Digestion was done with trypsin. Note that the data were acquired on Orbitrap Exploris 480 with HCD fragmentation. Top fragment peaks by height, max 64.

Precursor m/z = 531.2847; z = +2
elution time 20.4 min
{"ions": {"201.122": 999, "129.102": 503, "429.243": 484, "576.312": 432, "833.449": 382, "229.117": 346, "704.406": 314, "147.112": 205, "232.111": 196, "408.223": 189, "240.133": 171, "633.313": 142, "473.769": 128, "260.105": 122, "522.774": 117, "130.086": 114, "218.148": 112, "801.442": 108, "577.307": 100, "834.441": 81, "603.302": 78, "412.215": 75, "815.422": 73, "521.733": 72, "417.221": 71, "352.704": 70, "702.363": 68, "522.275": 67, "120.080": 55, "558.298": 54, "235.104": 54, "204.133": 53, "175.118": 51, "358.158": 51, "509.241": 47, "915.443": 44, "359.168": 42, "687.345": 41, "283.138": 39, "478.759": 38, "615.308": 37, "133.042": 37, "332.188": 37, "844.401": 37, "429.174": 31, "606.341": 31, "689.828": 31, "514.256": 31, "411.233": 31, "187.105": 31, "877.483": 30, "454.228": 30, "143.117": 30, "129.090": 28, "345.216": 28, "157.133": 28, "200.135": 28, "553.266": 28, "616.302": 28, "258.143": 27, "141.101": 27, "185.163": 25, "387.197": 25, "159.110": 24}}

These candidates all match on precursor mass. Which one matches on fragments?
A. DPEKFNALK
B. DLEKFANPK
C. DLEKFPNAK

Final answer: C, DLEKFPNAK.

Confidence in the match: near certain
Ions assigned: 120.080 [immonium F], 129.102 [y1-H2O], 130.086 [y1-NH3], 147.112 [y1], 201.122 [a2], 218.148 [y2], 229.117 [b2], 240.133 [int EK-H2O], 258.143 [int EK], 283.138 [int PNA], 332.188 [y3], 352.704 [y6++], 358.158 [b3], 359.168 [int FPN], 408.223 [y7-H2O++], 411.233 [y4-H2O], 412.215 [y4-NH3], 417.221 [y7++], 429.243 [y4], 473.769 [y8++], 522.275 [precursor-H2O++], 522.774 [precursor-NH3++], 576.312 [y5], 615.308 [b5-H2O], 616.302 [b5-NH3], 633.313 [b5], 704.406 [y6], 815.422 [y7-H2O], 833.449 [y7], 844.401 [b7], 915.443 [b8]